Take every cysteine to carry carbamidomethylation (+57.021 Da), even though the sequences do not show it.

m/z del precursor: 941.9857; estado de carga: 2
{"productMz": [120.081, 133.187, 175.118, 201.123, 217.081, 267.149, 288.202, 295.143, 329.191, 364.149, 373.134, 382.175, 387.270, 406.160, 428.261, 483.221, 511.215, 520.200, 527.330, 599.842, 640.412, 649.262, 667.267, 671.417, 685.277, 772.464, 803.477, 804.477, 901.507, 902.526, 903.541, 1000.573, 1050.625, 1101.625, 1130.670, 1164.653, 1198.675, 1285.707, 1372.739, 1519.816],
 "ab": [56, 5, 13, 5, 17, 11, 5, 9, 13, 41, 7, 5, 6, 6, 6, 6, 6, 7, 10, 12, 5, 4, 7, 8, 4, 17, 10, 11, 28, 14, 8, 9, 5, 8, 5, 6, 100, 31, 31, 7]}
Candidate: TDFFSSPTVETGNIVIR (secure, 99%)
Chemical formula: C84H131N21O28
Intensity explained: 79%
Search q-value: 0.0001
Observed mass: 1881.957 Da
Order not fixed by the main ion series: T1-D2, G12-I14
Peak labels:
y1: 175.118
y2: 288.202
y3: 387.270
y6: 671.417
y7: 772.464
y8: 901.507
y9: 1000.573
y10: 1101.625
y11: 1198.675
y11++: 599.842
y12: 1285.707
y13: 1372.739
y14: 1519.816
b2: 217.081
b3: 364.149
b4: 511.215
b6: 685.277
b6-H2O: 667.267
a4: 483.221
internal TV: 201.123
internal FF-CO: 267.149
internal FF: 295.143
internal FFS: 382.175
immonium F: 120.081

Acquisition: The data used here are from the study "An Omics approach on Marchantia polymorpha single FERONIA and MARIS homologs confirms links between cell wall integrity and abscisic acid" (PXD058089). Sampled organism(s): Marchantia polymorpha. Experimental condition: run type: fraction series; material: thallus with rhizoids; pooled conditions: Tak-1, Tak-2, Mpfer-1, Mpmri-1; extract: strong cation exchange fractionation; fraction: SCX fraction 6. The protease used was trypsin. MS instrument: Q Exactive Plus | fragmentation: HCD.